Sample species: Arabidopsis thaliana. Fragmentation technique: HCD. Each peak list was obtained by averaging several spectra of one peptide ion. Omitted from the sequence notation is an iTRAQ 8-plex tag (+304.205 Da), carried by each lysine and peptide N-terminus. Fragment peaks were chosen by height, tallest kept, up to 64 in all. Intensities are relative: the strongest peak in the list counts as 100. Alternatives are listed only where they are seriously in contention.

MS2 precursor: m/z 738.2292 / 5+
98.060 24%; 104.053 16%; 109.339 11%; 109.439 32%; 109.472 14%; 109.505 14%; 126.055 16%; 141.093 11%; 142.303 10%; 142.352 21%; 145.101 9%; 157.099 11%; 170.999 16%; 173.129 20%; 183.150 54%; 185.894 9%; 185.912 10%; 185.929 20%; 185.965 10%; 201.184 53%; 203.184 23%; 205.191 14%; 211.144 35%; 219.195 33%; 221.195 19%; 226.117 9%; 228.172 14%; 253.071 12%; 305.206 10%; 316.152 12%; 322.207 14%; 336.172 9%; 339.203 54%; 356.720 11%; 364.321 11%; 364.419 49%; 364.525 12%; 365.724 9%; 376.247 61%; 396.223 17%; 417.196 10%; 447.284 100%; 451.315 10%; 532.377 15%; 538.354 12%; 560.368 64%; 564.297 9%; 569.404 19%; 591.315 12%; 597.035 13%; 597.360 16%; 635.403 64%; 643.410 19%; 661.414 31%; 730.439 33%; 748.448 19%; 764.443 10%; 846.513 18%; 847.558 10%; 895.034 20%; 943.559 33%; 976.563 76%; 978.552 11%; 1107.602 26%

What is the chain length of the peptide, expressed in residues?
The peptide is 27 residues long.

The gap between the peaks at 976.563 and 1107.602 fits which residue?
The step is 131.039; methionine (M) has residue mass 131.040 and matches it.

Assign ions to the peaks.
[(451.315, "y1"), (538.354, "y2"), (635.403, "y3"), (764.443, "y4"), (846.513, "y10^2"), (895.034, "y11^2"), (597.035, "y11^3"), (943.559, "y12^2"), (376.247, "b1"), (447.284, "b2"), (560.368, "b3"), (661.414, "b4"), (748.448, "b5"), (976.563, "b7"), (1107.602, "b8"), (643.410, "b4-H2O"), (730.439, "b5-H2O"), (532.377, "a3"), (157.099, "int. GV"), (183.150, "int. PL-CO"), (211.144, "int. PL"), (316.152, "int. SLD"), (339.203, "int. PLQ"), (396.223, "int. PLQG"), (417.196, "int. TSLD"), (591.315, "int. PPPLAD"), (104.053, "imm M"), (305.206, "tag ion"), (597.360, "y11^3+i")]

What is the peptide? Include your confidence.
* AALTSLDMPLQGVSLPPPLADKVEPSK | 0.99

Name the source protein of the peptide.
Probable mitochondrial-processing peptidase subunit alpha-1, mitochondrial (MPPalpha1, Q9ZU25), residues 51 to 77.

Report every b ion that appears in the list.
b1, b2, b3, b4, b5, b7 and b8.

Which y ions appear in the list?
y1, y2, y3, y4, y10, y11 and y12.

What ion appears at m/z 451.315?
The ion y1 gives the peak at m/z 451.315; it corresponds to the last residue (K), charge 1+.